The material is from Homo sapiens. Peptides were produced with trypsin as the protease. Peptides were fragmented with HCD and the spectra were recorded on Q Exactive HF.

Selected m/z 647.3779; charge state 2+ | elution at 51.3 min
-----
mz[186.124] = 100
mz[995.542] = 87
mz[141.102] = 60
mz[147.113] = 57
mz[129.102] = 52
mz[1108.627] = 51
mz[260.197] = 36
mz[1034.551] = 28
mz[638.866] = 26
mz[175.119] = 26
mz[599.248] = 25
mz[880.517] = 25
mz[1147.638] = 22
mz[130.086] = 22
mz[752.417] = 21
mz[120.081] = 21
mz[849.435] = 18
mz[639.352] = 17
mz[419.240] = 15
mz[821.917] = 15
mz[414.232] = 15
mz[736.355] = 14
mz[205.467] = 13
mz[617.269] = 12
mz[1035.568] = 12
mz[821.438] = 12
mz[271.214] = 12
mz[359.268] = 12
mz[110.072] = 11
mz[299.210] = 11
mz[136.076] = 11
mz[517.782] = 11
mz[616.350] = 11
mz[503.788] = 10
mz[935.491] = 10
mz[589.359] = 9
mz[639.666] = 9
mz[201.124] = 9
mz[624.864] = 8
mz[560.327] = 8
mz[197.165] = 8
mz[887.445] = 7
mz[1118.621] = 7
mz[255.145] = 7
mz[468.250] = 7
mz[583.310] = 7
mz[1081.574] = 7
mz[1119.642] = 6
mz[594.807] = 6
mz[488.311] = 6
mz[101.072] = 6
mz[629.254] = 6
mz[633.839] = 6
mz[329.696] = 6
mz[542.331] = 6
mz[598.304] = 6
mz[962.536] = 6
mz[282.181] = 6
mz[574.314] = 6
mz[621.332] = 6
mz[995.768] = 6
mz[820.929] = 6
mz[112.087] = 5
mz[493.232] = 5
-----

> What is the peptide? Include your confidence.
1. (cam)-KIDKYTEVLK - probable

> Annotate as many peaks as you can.
129.102,y1-18
130.086,y1-17
136.076,Imm-Y
147.113,y1
186.124,b1
260.197,y2
271.214,a2
282.181,b2-17
299.210,b2
359.268,y3
414.232,b3
468.250,b7^2+
488.311,y4
493.232,internal YTEV
517.782,b8^2+
542.331,b4
574.314,b9^2+
589.359,y5
638.866,precursor-17^2+
752.417,y6
880.517,y7
935.491,b7
995.542,y8
1034.551,b8
1108.627,y9
1119.642,a9
1147.638,b9

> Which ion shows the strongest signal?
m/z 186.124: b1, the first residue (K), charge 1+.

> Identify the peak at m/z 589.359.
m/z 589.359 is assigned as y5, that is, the last 5 residues (TEVLK), charge 1+.

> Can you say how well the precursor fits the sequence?
The expected m/z is 647.3743, making the error +5.6 ppm.